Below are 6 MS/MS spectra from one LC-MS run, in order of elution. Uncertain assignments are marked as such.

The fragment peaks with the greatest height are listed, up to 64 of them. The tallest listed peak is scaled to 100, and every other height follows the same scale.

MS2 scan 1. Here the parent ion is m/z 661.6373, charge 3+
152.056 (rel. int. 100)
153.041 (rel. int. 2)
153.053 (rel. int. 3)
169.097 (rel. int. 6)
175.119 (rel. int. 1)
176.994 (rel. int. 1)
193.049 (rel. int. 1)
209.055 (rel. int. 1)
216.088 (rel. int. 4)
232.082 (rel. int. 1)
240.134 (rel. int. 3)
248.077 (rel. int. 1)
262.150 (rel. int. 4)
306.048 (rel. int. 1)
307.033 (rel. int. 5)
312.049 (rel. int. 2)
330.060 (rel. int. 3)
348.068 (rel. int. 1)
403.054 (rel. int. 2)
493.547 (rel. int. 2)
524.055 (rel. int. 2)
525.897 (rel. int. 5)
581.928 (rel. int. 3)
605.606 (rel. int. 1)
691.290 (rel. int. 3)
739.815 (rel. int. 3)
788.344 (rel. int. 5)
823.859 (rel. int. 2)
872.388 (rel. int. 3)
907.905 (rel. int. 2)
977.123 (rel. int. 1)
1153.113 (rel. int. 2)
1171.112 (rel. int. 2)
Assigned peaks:
175.119 → y1 +R
262.150 → y2 +S
691.290 → y13++
739.815 → y14++ +P
788.344 → y15++ +P
823.859 → y16++ +A
872.388 → y17++ +P
581.928 → y17+++
907.905 → y18++ +A
605.606 → y18+++
169.097 → b2 +AP
240.134 → b3 +A
Likeliest peptide: APAPAPPPSGSTSC(cam)GDRDSR 90%
Cleavages seen: 8 of 19; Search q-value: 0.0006

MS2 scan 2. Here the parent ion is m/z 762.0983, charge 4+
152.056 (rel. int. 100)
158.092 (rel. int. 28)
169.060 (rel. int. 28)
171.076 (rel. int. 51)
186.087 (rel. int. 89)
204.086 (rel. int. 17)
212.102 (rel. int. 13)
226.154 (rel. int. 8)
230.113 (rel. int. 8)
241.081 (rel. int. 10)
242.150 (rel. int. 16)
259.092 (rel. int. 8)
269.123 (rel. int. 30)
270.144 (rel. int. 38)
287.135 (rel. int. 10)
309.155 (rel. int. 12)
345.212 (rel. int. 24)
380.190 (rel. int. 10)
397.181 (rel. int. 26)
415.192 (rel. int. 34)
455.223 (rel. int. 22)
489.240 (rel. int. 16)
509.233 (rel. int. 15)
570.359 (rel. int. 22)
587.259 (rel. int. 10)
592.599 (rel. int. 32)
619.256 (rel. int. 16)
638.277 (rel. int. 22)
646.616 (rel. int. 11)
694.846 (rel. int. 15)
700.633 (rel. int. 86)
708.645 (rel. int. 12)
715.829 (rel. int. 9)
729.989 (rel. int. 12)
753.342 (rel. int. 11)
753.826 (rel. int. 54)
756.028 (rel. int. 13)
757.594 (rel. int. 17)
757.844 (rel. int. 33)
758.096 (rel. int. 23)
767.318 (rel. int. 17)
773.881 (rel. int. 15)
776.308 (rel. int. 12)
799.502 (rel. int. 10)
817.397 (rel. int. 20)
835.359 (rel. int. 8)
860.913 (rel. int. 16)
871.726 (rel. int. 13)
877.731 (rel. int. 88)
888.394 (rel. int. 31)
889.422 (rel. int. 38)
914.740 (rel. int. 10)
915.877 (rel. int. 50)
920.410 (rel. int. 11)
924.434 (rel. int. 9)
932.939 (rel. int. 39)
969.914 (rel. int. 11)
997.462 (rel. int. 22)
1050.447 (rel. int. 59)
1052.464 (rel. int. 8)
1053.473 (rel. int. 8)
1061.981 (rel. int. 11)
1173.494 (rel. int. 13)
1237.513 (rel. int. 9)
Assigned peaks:
345.212 → y3 +PTK
570.359 → y5 +PK
799.502 → y7 +TK
694.846 → y12++
773.881 → y14++ +SA
817.397 → y15++ +S
860.913 → y16++ +S
889.422 → y17++ +G
932.939 → y18++ +S
997.462 → y19++ +E
1061.981 → y20++ +E
877.731 → y25+++
920.410 → y26+++ +Q
715.829 → y27++++ +T
186.087 → b2 +NA
287.135 → b3 +T
415.192 → b4 +Q
1052.464 → b10
924.434 → y18-NH3++
1053.473 → y20-NH3++
169.060 → b2-NH3
269.123 → b3-H2O
397.181 → b4-H2O
158.092 → a2
757.594 → parent-H2O++++
757.844 → parent-NH3++++
212.102 → internal-PN
226.154 → internal-KP
230.113 → internal-TQ
241.081 → internal-EE-H2O
259.092 → internal-EE
309.155 → internal-PPN
380.190 → internal-PPNA
509.233 → internal-PPNAE
638.277 → internal-PPNAEE
758.096 → parent-NH3++++ isotope
Likeliest peptide: NATQPPNAEEESGSSSASEEEDTKPKPTK 99%
Cleavages seen: 14 of 28; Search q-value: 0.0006

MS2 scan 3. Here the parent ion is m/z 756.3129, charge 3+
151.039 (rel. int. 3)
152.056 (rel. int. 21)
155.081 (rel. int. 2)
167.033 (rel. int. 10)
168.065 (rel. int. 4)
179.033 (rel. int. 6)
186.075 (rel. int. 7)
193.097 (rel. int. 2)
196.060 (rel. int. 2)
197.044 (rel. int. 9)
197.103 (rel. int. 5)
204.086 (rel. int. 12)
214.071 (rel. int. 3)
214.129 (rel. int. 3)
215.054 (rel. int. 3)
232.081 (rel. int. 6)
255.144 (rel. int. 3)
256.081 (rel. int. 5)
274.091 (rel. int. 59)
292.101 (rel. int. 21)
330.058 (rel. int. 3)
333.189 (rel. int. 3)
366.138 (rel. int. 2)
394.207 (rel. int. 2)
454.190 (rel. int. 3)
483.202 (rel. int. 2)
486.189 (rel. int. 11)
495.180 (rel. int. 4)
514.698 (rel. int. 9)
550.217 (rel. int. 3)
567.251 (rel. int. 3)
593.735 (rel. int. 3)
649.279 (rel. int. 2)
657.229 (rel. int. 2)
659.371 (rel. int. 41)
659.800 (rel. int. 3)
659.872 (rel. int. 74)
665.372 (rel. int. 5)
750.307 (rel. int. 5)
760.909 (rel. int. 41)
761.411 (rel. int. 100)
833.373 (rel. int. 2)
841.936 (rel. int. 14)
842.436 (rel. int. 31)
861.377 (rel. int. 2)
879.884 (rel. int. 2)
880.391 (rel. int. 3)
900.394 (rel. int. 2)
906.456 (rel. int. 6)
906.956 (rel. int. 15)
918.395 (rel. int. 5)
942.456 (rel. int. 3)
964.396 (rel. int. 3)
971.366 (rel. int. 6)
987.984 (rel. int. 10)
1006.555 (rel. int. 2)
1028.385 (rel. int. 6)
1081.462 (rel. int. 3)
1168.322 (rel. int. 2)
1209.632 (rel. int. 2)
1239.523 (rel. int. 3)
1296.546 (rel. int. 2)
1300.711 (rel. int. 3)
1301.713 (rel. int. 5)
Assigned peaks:
567.251 → y5
971.366 → y8 +PC(cam)M(ox)
486.189 → y8++
1028.385 → y9 +G
514.698 → y9++
550.217 → y10++ +A
593.735 → y11++ +S
861.377 → b7
918.395 → b8 +G
1081.462 → b9 +Y
1239.523 → b11 +SA
1296.546 → b12 +G
454.190 → y8-CH4SO++
964.396 → y9-CH4SO
366.138 → b6-NH3++
900.394 → b8-H2O
833.373 → a7
750.307 → parent-H2O+++
Likeliest peptide: KEDSC(cam)QLGYSAGPC(cam)M(ox)GM(ox)TSR 90%
Cleavages seen: 7 of 19; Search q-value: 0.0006

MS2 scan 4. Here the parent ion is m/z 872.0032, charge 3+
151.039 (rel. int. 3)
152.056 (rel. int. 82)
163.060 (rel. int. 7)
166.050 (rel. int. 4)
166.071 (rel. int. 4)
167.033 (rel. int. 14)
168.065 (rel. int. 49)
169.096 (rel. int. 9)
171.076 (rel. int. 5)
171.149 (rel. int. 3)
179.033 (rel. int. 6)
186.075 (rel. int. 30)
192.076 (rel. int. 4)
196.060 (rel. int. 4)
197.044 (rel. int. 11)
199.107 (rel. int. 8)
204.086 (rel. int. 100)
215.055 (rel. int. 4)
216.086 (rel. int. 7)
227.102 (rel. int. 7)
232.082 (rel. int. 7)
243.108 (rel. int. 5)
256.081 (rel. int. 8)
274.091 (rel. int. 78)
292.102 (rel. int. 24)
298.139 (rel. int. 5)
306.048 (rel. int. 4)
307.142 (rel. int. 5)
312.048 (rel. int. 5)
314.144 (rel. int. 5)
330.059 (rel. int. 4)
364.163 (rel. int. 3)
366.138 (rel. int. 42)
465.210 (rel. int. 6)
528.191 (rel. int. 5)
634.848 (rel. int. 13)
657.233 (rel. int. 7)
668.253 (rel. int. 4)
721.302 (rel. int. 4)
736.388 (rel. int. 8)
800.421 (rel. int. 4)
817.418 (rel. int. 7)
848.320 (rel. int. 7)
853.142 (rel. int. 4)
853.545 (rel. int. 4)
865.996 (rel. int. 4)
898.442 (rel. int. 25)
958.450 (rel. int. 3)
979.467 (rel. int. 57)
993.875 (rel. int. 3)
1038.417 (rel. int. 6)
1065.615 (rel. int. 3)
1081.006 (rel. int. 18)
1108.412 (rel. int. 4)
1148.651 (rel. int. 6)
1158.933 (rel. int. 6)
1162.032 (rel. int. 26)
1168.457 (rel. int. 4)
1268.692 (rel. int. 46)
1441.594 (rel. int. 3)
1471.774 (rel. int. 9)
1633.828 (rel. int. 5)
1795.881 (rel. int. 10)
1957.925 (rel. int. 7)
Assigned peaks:
307.142 → y2 +C(cam)K
364.163 → y3 +G
465.210 → y4 +T
1038.417 → y9
668.253 → y11++ +C(cam)H
1108.412 → y19++
1158.933 → y20++ +T
848.320 → y22+++ +PE
169.096 → b2 +AP
298.139 → b3 +E
865.996 → parent-H2O+++
Likeliest peptide: APETDDSFSDVDC(cam)HSNQEDTGC(cam)K 90%
Cleavages seen: 9 of 22; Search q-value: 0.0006

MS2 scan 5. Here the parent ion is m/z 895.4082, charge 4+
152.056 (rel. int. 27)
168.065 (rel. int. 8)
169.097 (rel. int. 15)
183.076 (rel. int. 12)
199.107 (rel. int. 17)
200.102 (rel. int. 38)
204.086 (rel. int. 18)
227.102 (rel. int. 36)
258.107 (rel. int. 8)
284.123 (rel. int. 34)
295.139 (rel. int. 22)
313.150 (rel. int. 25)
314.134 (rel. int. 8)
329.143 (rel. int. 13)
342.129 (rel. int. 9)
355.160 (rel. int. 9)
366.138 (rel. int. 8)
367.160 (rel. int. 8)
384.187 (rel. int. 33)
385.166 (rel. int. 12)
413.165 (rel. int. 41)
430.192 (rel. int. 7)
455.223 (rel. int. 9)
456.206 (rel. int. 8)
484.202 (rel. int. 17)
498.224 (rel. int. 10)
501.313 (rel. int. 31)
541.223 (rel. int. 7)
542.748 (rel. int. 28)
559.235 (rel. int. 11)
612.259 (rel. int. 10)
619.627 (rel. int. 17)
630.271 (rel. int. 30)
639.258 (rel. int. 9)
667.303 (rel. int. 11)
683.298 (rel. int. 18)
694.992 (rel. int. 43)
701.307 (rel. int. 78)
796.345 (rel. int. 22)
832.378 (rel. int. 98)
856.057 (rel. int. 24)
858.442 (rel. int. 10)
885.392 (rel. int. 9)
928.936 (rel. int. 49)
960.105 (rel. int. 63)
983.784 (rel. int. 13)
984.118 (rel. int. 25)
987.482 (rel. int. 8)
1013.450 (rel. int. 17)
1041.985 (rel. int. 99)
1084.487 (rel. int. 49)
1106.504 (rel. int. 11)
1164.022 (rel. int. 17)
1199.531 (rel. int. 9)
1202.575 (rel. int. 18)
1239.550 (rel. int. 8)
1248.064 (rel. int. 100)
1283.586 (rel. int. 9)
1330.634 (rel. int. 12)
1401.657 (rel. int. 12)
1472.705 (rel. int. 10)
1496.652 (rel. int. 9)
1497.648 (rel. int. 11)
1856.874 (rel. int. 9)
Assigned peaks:
501.313 → y4
858.442 → y7 +NQD
987.482 → y8 +E
1202.575 → y10 +SQ
1330.634 → y11 +Q
1401.657 → y12 +A
1472.705 → y13 +A
1856.874 → y17
928.936 → y17++
619.627 → y17+++
1041.985 → y19++ +PE
694.992 → y19+++
1106.504 → y20++ +E
1164.022 → y21++ +D
1199.531 → y22++ +A
1248.064 → y23++ +P
832.378 → y23+++
1283.586 → y24++ +A
856.057 → y24+++
960.105 → y27+++ +PSQ
983.784 → y28+++ +A
200.102 → b2 +AQ
329.143 → b3 +E
430.192 → b4 +T
559.235 → b5 +E
630.271 → b6 +A
701.307 → b7 +A
885.392 → b9 +PS
1013.450 → b10 +Q
1084.487 → b11 +A
1496.652 → b15
1239.550 → y23-NH3++
183.076 → b2-NH3
413.165 → b4-NH3
541.223 → b5-H2O
612.259 → b6-H2O
683.298 → b7-H2O
169.097 → internal-AP
199.107 → internal-EP-CO
227.102 → internal-EP
258.107 → internal-QE
284.123 → internal-PAD
295.139 → internal-PSQ-H2O
313.150 → internal-PSQ
314.134 → internal-PES
342.129 → internal-DEP
355.160 → internal-APAD
384.187 → internal-APSQ
456.206 → internal-PESAA
639.258 → internal-PADEPE
984.118 → y28+++ isotope
1497.648 → b15 isotope
Likeliest peptide: AQETEAAPSQAPADEPEPESAAAQSQENQDTRPK 99%
Cleavages seen: 21 of 33; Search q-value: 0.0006

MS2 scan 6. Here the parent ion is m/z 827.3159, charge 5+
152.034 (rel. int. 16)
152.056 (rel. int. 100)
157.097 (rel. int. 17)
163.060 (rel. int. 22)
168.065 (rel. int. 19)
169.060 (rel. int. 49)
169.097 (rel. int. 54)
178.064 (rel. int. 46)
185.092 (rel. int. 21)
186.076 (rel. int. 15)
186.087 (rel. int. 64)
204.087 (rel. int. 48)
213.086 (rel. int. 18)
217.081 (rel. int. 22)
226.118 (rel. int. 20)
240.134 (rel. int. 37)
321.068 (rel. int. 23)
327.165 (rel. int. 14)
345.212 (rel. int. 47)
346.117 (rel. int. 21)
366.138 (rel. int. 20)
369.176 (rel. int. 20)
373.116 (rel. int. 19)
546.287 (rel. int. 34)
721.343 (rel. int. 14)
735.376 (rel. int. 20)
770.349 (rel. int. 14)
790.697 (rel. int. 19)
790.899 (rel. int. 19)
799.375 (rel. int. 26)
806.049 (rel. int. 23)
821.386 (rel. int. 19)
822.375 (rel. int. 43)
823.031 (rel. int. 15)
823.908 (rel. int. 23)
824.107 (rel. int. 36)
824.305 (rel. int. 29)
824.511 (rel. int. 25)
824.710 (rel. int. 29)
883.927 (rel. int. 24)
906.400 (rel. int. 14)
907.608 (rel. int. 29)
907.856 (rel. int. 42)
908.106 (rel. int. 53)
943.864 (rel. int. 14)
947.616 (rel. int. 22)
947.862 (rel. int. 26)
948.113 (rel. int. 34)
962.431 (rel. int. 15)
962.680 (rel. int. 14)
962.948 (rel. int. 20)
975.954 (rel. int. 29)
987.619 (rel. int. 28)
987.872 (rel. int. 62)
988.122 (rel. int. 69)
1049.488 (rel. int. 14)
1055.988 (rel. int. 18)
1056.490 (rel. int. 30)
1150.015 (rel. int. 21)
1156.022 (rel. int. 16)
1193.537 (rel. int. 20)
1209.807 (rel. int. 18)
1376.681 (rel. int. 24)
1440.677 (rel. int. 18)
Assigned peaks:
345.212 → y3 +PTK
1209.807 → y30+++
186.087 → b2 +GQ
346.117 → b3 +C(cam)
169.060 → b2-NH3
823.908 → parent-NH3^5
824.107 → parent-NH3^5 isotope
824.305 → parent-NH3^5 2nd isotope
824.511 → parent-NH3^5 3rd isotope
Likeliest peptide: GQC(cam)C(cam)PDC(cam)TSVHC(cam)HPDC(cam)LTC(cam)SQSPDHC(cam)DLC(cam)QDPTK 60%

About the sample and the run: Digested with trypsin. The peptide ions were fragmented by HCD.